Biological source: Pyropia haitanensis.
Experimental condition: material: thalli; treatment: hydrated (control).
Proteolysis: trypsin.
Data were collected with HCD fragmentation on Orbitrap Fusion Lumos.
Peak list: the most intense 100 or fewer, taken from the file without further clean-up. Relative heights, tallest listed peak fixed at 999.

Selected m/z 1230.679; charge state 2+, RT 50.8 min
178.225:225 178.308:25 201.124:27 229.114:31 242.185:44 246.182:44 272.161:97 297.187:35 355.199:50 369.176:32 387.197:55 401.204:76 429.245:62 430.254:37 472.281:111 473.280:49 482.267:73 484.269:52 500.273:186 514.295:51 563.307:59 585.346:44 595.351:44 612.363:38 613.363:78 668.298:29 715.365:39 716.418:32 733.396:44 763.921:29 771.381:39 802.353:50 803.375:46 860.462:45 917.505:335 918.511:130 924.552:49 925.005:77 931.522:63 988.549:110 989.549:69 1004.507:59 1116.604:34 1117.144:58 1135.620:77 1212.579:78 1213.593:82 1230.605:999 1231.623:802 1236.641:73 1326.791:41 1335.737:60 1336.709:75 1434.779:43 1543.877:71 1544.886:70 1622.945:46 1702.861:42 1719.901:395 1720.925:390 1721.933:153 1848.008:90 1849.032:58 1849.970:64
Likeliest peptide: VETGLIKPGMVVTFAPSGLSTEVK, very strong
Formula: C111H186N26O34S | Cleavages seen: 14 of 23 | Source protein: Elongation factor 1-alpha (Q8LPC4) | Protein positions: 259-282 | Precursor neutral mass: 2459.343 Da
Annotated peaks: a2 = 201.124 | b2 = 229.114 | y2 = 246.182 | int. TGL = 272.161 | int. PSGL = 355.199 | b4-H2O = 369.176 | b4 = 387.197 | int. ETGL = 401.204 | a5 = 472.281 | b5-H2O = 482.267 | b5 = 500.273 | y5 = 563.307 | b6-H2O = 595.351 | b6 = 613.363 | y7 = 733.396 | b15-NH3^2 = 763.921 | y17^2 = 860.462 | y9 = 917.505 | y9+i = 918.511 | y10 = 988.549 | y10+i = 989.549 | y22^2 = 1116.604 | y11 = 1135.620 | y12 = 1236.641 | y13 = 1335.737 | y14 = 1434.779 | b15 = 1543.877 | b15+i = 1544.886 | y17-NH3 = 1702.861 | y17 = 1719.901 | y18 = 1848.008